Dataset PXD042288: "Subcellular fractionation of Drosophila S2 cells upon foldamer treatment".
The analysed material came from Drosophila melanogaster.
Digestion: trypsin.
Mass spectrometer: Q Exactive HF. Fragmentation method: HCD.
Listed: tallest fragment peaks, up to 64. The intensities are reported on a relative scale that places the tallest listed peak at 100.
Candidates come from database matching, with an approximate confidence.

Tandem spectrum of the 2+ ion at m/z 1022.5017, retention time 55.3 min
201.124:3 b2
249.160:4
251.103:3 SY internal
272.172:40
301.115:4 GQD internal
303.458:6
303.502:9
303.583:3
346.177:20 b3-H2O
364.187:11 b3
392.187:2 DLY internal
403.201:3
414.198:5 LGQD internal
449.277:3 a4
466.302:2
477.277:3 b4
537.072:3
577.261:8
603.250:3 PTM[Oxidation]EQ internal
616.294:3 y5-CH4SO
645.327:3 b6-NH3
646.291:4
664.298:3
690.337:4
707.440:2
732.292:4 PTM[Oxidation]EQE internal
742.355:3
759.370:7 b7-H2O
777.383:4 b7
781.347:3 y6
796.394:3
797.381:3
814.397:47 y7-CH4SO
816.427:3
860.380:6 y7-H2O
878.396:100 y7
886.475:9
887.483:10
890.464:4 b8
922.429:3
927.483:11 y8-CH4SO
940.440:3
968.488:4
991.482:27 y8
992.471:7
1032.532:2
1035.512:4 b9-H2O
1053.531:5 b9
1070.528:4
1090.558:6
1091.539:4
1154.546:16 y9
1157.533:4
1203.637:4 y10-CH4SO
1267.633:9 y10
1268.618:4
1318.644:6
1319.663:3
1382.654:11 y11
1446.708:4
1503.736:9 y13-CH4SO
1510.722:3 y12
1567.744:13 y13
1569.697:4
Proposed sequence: ISYLGQDLYIPTM[Oxidation]EQEK (prob. 95%)
PTMs: oxidation on M13
Error: +0.9 ppm
Matched intensity: 66%
Cleavages seen: 10 of 16
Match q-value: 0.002
Protein match: Branched-chain-amino-acid aminotransferase (Bcat, Q9VYD5)
Residues: 400-416
Order not fixed by the main ion series: I1-S2, T12-K17